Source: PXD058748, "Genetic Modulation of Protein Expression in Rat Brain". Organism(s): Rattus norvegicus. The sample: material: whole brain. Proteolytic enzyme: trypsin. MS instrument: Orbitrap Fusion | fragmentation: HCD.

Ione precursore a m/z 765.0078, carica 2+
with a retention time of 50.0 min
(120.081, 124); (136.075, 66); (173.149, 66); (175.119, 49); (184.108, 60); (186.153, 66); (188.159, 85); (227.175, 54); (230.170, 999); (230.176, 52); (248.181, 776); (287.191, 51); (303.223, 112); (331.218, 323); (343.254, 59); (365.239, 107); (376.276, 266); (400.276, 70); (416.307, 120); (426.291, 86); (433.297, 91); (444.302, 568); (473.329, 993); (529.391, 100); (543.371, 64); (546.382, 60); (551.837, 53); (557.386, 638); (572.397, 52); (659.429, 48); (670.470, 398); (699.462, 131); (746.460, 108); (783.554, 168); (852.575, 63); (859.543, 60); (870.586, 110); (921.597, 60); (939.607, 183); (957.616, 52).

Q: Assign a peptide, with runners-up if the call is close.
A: [TMT6plex]-TLLLLSSVPK[TMT6plex] [secure]

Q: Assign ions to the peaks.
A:
- y1, 376.28
- y2, 473.33
- y3, 572.40
- y4, 659.43
- y5, 746.46
- y6, 859.54
- b1, 331.22
- b2, 444.30
- b3, 557.39
- b4, 670.47
- b5, 783.55
- b6, 870.59
- b7, 957.62
- b2-H2O, 426.29
- b6-H2O, 852.58
- b7-H2O, 939.61
- a1, 303.22
- a2, 416.31
- a3, 529.39
- internal LL, 227.18
- cleaved tag, 230.17